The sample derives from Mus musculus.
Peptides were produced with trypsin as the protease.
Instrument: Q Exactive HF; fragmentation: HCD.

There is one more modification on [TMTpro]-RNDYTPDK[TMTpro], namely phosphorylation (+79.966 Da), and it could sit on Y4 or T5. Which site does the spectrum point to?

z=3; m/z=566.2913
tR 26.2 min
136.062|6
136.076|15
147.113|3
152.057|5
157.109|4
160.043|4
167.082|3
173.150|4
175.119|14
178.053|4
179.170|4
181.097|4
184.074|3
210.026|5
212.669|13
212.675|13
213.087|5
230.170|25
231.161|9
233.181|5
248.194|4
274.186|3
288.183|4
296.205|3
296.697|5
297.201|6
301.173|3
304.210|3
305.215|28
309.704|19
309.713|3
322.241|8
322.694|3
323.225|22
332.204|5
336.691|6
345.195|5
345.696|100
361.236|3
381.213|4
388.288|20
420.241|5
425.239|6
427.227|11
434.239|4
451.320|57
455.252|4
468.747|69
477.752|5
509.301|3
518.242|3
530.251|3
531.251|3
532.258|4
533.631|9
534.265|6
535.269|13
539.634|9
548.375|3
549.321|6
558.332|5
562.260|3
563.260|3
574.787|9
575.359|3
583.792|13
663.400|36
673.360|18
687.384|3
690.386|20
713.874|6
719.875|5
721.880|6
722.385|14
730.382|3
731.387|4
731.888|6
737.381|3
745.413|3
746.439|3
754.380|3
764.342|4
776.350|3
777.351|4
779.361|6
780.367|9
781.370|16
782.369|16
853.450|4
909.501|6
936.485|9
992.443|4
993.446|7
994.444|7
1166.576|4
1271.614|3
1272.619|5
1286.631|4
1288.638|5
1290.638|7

site: T5 | peptide: [TMTpro]-RNDYT[Phospho]PDK[TMTpro]. Evidence: b(4)++ at 427.227 and b(4) at 853.450. Fits T5. Does not fit Y4.

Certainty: 98%
Peak assignments: 136.076 (imm Y), 213.087 (int PD), 231.161 (b(1)++), 288.183 (b(2)++), 305.215 (tag ion), 332.204 (y(3)++), 336.691 (b(3)-H2O++), 345.696 (b(3)++), 427.227 (b(4)++), 451.320 (y(1)), 455.252 (y(5)-H3PO4++), 468.747 (b(5)-H3PO4++), 533.631 (precursor-H3PO4+++), 549.321 (y(2)-NH3), 558.332 (b(2)-NH3), 574.787 (b(7)-H3PO4++), 575.359 (b(2)), 663.400 (y(3)), 673.360 (b(3)-NH3), 690.386 (b(3)), 746.439 (y(4)-H3PO4), 853.450 (b(4)), 909.501 (y(5)-H3PO4), 936.485 (b(5)-H3PO4)